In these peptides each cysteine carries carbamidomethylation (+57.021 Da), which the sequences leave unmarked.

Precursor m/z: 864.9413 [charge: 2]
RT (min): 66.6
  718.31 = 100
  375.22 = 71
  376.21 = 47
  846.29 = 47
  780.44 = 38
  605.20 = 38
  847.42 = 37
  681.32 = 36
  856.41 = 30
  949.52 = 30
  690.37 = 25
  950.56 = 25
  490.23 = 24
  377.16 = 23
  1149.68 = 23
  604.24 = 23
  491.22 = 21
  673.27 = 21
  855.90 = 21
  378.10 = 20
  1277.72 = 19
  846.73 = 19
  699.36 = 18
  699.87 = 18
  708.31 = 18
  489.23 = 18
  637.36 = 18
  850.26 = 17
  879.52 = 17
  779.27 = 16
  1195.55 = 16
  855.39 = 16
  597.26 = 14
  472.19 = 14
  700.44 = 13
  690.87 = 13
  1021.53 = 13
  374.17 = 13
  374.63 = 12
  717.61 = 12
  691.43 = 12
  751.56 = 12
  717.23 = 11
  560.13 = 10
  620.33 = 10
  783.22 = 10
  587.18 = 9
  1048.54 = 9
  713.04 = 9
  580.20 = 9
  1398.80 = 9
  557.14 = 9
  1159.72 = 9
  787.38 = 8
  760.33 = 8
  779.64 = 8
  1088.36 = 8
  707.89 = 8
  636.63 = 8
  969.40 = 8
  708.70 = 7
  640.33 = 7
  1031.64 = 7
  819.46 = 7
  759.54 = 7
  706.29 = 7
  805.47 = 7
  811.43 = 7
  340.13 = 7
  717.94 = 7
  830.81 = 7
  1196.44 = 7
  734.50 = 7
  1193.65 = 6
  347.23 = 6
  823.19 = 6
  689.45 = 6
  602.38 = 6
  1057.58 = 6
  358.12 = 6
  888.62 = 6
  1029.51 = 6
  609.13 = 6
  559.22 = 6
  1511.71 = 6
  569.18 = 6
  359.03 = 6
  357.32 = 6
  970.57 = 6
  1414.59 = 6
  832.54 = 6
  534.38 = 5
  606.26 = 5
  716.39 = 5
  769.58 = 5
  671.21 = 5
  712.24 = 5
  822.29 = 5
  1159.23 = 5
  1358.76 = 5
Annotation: 534.38 = y4, 681.32 = y5 +F, 780.44 = y6 +V, 879.52 = y7 +V, 950.56 = y8 +A, 1021.53 = y9 +A, 1149.68 = y10 +Q, 1277.72 = y11 +Q, 707.89 = y12++ +H, 751.56 = y13++ +S, 580.20 = b5, 708.31 = b6 +Q, 779.27 = b7 +A, 949.52 = b9 +AV, 1048.54 = b10 +V, 1195.55 = b11 +F, 690.37 = b6-H2O, 832.54 = b8-H2O, 1031.64 = b10-NH3, 856.41 = precursor-H2O++, 1196.44 = b11 iso1
Sequence: LNSHQQAAVVFNCLK
Reliability: 99%
Other contenders: none in contention
Modifications: only the fixed ones
Chemical formula: C75H121N23O22S
Monoisotopic mass: 1727.8777 Da
Precursor mass error: -5.6 ppm
Matched intensity: 26%
Species: Prymnesium parvum
Measured neutral mass: 1727.868 Da

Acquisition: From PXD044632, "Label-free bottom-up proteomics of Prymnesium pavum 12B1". Origin (species): Prymnesium parvum. Conditions of this sample: strain: 12B1; material: lyophilized cell pellet; extract: tryptic peptides (urea/SDS lysate). Proteolysis: trypsin. Fragmentation by CID; spectra measured on Orbitrap Fusion. Fragments were measured at unit resolution, so match them within 0.5 m/z.